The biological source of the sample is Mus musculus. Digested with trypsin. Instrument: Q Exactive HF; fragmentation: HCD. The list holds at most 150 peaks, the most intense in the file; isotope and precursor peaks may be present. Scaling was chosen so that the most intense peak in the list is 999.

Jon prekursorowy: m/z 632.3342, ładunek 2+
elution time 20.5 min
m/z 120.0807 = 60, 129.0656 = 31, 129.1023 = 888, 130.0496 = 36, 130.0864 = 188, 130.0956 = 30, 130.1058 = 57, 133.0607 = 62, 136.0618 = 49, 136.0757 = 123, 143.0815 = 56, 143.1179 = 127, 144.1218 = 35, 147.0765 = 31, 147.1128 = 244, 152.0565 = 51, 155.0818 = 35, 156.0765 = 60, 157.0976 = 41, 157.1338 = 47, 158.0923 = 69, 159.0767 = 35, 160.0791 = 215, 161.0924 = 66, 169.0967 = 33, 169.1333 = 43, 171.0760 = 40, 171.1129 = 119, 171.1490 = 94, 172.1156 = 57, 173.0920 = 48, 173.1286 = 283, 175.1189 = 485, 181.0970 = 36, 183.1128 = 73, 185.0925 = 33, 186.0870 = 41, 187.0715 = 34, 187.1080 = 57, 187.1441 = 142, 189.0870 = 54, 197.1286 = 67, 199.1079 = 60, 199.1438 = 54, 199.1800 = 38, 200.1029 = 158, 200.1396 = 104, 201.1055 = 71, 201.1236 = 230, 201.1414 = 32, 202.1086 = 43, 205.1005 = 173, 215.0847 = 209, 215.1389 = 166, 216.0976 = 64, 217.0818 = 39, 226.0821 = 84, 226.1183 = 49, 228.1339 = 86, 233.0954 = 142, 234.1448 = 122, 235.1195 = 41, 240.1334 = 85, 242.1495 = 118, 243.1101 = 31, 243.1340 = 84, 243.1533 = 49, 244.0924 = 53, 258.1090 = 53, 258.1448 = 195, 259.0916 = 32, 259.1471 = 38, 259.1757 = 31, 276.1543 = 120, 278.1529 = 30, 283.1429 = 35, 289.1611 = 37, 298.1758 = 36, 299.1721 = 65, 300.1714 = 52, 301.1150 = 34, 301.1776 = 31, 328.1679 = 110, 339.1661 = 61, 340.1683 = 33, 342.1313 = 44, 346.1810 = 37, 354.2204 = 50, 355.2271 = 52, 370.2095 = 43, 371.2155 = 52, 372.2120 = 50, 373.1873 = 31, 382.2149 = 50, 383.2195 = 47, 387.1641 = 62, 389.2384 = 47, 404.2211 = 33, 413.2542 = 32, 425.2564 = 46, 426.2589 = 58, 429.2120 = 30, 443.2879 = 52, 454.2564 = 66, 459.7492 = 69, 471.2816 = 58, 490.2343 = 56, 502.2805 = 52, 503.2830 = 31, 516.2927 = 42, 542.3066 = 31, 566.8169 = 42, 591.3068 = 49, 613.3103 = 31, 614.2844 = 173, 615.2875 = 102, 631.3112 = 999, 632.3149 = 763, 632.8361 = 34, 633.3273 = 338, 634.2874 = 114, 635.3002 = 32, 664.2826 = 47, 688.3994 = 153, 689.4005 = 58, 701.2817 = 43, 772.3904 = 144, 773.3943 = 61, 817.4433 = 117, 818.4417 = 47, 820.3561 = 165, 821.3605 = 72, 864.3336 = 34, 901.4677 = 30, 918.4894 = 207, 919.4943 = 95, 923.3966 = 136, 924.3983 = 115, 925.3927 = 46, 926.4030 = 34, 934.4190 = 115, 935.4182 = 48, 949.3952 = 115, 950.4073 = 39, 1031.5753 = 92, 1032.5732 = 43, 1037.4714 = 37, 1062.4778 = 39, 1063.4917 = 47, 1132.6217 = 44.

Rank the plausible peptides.
MTLTEGNKLEK (prob. 0.99)

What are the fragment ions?
- y1-H2O, 129.1023
- y1-NH3, 130.0864
- y1, 147.1128
- a2, 205.1005
- b2-H2O, 215.0847
- b2, 233.0954
- y2-H2O, 258.1448
- y2-H2O isotope, 259.1471
- y2, 276.1543
- internal EGN, 301.1150
- b3-H2O, 328.1679
- b3, 346.1810
- y3-NH3, 372.2120
- y3, 389.2384
- internal GNKL, 413.2542
- b4-H2O, 429.2120
- y8²⁺, 459.7492
- y9²⁺, 516.2927
- y10²⁺, 566.8169
- y6, 688.3994
- y6 isotope, 689.4005
- y7, 817.4433
- y7 isotope, 818.4417
- y8-NH3, 901.4677
- y8, 918.4894
- y8 isotope, 919.4943
- y9, 1031.5753
- y9 isotope, 1032.5732
- y10, 1132.6217

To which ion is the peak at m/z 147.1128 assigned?
The signal at m/z 147.1128 is annotated y1: the last residue (K), charge 1+.

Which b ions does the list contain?
b2 and b3.

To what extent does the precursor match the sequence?
Error -0.2 ppm vs. calculated m/z 632.3343.